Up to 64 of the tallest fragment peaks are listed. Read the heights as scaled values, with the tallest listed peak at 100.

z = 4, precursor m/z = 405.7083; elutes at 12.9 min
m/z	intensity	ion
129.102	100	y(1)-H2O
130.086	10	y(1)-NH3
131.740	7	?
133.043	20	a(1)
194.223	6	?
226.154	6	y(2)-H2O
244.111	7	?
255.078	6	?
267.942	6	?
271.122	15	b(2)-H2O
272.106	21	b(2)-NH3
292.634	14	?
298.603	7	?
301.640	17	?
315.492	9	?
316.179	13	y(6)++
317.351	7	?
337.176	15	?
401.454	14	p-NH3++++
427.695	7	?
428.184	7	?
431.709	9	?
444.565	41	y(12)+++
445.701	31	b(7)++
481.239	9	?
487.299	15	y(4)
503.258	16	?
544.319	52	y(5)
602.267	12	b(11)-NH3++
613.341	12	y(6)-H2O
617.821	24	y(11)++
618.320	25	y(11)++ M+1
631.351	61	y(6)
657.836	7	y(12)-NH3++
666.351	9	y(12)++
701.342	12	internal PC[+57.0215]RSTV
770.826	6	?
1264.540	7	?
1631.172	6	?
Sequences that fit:
#1 C[+57.0215]KPC[+57.0215]RSTVSGSRPK - fairly confident, 90%
Chemical formula: C64H114N24O21S2
Mass error: +0.6 ppm
Intensity explained: 75%
Neutral mass: 1618.804 Da
Residues whose order the peaks leave open: C1-K2, C4-T7, S11-K14

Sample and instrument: Proteolysis was carried out with trypsin. Data were collected with HCD fragmentation on Orbitrap Exploris 480.